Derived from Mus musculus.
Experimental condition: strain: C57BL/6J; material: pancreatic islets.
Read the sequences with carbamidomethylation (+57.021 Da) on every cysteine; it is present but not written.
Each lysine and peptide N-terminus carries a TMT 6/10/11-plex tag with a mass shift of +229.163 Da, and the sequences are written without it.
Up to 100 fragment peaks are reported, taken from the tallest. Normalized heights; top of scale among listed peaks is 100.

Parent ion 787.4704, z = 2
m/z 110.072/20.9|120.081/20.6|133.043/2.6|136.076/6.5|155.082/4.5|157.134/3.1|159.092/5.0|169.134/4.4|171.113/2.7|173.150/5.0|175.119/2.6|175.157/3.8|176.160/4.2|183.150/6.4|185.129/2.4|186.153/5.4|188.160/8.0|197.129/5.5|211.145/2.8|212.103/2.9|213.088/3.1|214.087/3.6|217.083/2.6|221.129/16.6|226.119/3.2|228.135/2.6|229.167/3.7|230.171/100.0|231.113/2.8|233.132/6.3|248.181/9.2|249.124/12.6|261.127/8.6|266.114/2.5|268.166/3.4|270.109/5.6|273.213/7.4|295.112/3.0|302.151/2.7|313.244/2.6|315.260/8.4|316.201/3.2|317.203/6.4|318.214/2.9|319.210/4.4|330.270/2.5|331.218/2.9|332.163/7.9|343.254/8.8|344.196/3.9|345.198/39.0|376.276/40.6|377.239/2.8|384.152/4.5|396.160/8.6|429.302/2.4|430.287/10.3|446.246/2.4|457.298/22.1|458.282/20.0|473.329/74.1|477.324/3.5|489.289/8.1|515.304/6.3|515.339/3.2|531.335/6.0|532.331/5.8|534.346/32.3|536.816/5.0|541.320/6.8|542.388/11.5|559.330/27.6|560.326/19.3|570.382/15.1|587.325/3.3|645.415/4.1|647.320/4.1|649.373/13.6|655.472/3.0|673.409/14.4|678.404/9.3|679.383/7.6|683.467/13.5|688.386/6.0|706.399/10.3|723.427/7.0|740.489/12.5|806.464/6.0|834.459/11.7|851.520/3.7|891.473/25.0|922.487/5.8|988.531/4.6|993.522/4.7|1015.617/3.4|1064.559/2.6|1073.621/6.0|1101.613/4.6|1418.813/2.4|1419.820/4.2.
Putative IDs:
- N[+0.9840]LTFQGPLPK | almost certain
PTMs: deamidation on N1
Monoisotopic mass: 1572.9281 Da
Bond coverage: 9 of 9
Protein: Sialate O-acetylesterase (Siae, P70665)
Location: 427-436
Species: Mus musculus
Stretches of unproven order: none
Matched peaks:
230.171 cleaved tag
473.329 y2
376.276 y1
345.198 b1
559.330 b3
891.473 b6
120.081 Imm-F
458.282 b2
560.326 b3 13C
683.467 y4
740.489 y5
834.459 b5
706.399 b4
430.287 a2
678.404 a4
541.320 b3-H2O
317.203 a1
531.335 a3
688.386 b4-H2O
806.464 a5
1073.621 a8
988.531 b7
1101.613 b8
851.520 y6-NH3
1015.617 y7
268.166 int GPL